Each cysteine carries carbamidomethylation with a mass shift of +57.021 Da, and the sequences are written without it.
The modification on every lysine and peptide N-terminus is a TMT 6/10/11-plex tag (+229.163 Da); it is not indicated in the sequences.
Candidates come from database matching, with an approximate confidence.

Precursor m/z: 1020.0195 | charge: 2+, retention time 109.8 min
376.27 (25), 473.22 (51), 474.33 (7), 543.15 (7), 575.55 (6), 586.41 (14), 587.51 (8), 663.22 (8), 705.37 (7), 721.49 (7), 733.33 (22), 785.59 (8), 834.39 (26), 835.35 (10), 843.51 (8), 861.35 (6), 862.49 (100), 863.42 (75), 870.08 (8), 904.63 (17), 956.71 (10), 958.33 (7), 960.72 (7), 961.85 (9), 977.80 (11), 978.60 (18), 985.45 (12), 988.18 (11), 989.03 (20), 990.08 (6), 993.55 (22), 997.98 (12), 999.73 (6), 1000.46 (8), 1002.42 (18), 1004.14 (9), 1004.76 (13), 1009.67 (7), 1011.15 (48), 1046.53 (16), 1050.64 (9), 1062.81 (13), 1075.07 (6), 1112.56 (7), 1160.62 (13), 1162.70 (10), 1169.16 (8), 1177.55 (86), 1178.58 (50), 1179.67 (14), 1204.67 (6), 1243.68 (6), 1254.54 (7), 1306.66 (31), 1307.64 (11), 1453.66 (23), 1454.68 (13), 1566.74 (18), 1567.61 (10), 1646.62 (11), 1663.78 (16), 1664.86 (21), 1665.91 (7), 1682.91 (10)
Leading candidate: QDLFEPSSANTEDK
Est. probability: 99%
Runners-up: none close
PTMs: only the fixed ones
Elemental formula: C82[13C]8H141N19[15N]2O32
Intensity explained: 59%
Bond coverage: 8 of 13
Protein: Serine/threonine-protein phosphatase 6 regulatory subunit 3 (PPP6R3, Q5H9R7)
Measured neutral mass: 2038.024 Da
Order not shown by the fragments: Q1-D2, P6-S7, S8-A9, T11-D13
Peak assignments: 376.27 (y1), 721.49 (y4), 993.55 (y7), 1177.55 (y9), 1306.66 (y10), 1453.66 (y11), 1566.74 (y12), 473.22 (b2), 586.41 (b3), 733.33 (b4), 862.49 (b5), 1046.53 (b7), 1204.67 (b9), 1663.78 (b13), 1160.62 (y9-NH3), 1664.86 (y13-NH3), 705.37 (a4), 834.39 (a5), 1011.15 (precursor-H2O²⁺), 1178.58 (y9 iso1), 1307.64 (y10 iso1), 1454.68 (y11 iso1), 1567.61 (y12 iso1), 1665.91 (y13-NH3 iso1)

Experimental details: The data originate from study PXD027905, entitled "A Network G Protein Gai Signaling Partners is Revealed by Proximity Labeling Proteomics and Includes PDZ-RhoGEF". The sample was prepared from Homo sapiens. Cleaved with trypsin. MS/MS on Orbitrap Fusion, fragmentation by CID. Fragments were measured at unit resolution, so match them within 0.5 m/z.